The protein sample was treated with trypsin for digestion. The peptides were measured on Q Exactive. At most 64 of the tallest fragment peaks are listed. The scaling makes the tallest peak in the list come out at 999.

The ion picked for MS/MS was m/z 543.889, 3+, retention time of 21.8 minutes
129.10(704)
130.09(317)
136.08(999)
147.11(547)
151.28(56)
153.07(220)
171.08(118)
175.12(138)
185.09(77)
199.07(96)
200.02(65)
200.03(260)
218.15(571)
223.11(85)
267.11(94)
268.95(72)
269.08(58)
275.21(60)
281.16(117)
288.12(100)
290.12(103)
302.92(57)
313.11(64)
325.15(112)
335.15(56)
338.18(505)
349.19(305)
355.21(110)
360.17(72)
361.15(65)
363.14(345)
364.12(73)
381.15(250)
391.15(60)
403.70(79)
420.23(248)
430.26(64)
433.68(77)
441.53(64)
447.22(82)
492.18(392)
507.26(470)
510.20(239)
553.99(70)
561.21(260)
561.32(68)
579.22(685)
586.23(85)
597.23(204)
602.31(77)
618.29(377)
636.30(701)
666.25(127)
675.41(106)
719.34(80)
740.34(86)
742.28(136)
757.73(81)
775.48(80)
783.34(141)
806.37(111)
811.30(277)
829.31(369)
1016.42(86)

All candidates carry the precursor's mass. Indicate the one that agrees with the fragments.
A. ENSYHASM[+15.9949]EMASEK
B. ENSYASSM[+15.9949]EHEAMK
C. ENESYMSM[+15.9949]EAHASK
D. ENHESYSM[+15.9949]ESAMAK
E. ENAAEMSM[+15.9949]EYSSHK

Candidate D. Count of matched b and y ions: 2 for A, 3 for B, 2 for C, 11 for D and 2 for E.

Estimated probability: 99%
Assignments: 129.10 [y1-H2O], 130.09 [y1-NH3], 136.08 [imm Y], 147.11 [y1], 218.15 [y2], 267.11 [int HE], 288.12 [int ESA], 290.12 [int SAM], 349.19 [y3], 363.14 [b3-H2O], 364.12 [b3-NH3], 381.15 [b3], 420.23 [y4], 492.18 [b4-H2O], 507.26 [y5], 510.20 [b4], 579.22 [b5-H2O], 597.23 [b5], 618.29 [y6-H2O], 636.30 [y6], 719.34 [y7-CH4SO], 742.28 [b13(2+)], 783.34 [y7], 806.37 [y8-CH4SO], 829.31 [b7-H2O]